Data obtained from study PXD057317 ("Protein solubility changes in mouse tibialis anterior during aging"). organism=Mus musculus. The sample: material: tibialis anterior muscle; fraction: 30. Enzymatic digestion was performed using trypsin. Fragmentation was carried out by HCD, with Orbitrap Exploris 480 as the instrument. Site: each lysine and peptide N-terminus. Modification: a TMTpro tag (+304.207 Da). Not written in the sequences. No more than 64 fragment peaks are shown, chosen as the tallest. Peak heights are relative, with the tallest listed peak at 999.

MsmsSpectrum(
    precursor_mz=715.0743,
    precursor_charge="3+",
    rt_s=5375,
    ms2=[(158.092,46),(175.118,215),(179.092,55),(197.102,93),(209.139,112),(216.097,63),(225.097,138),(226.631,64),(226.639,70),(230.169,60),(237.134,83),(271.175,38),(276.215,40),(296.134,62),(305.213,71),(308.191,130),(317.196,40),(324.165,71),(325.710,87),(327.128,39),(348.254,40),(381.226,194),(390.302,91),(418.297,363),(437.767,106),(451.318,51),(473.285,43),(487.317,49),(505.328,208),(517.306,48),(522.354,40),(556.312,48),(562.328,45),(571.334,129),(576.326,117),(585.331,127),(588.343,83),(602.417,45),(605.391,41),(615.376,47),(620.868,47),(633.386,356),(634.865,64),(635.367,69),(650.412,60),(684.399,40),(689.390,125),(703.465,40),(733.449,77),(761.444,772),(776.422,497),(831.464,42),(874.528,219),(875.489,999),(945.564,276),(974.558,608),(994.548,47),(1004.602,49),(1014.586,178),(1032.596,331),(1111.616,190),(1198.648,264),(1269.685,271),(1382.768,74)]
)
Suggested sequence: LSQQIASHVVSTATQLR (confidence 99%)
Calculated monoisotopic mass: 2142.2082 Da
Precursor error: -3.3 ppm
Cleavages seen: 14 of 16
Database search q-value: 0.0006
Protein's organism: Mus musculus
Precursor neutral mass: 2142.201 Da
Peak assignments: 175.12 = y1, 517.31 = y4, 588.34 = y5, 689.39 = y6, 776.42 = y7, 875.49 = y8, 974.56 = y9, 1111.62 = y10, 556.31 = y10++, 1198.65 = y11, 1269.69 = y12, 1382.77 = y13, 418.30 = b1, 505.33 = b2, 633.39 = b3, 761.44 = b4, 874.53 = b5, 945.56 = b6, 1032.60 = b7, 585.33 = b8++, 634.87 = b9++, 684.40 = b10++, 158.09 = y1-NH3, 271.18 = y2-NH3, 487.32 = b2-H2O, 615.38 = b3-H2O, 1014.59 = b7-H2O, 576.33 = b8-H2O++, 390.30 = a1, 605.39 = a3, 733.45 = a4, 1004.60 = a7, 197.10 = internal-SH-CO, 209.14 = internal-HV-CO, 216.10 = internal-SQ, 225.10 = internal-SH, 237.13 = internal-HV, 296.13 = internal-ASH, 324.17 = internal-SHV, 305.21 = tag ion, 635.37 = b9++ M+1